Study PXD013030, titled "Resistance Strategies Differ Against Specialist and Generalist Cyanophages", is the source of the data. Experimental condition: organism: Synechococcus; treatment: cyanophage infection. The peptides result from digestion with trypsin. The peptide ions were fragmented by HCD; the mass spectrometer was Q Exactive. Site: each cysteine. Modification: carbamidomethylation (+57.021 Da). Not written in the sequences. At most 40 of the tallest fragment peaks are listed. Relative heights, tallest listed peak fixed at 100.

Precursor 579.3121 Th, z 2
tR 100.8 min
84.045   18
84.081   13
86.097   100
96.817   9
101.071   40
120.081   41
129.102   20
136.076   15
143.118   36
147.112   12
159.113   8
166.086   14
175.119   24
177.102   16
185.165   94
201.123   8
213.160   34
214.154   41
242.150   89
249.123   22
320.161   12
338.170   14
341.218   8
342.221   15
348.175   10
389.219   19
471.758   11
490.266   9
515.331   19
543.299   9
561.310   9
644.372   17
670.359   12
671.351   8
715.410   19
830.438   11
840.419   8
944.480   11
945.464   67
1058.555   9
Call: VLDDAEGVALR
Chance of being right: 0.99
Chemical formula: C49H84N14O18
Error: +0.7 ppm
Intensity explained: 44%
Backbone bonds with an ion: 7 of 10
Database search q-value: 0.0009
Peptide ends: one end was not made by the enzyme
Stretches of unproven order: G7-L10
Assigned peaks:
* 175.119 = y1
* 515.331 = y5
* 644.372 = y6
* 715.410 = y7
* 830.438 = y8
* 945.464 = y9
* 1058.555 = y10
* 213.160 = b2
* 185.165 = a2
* 341.218 = internal GVAL
* 84.045 = E-H2O immonium
* 86.097 = L/I immonium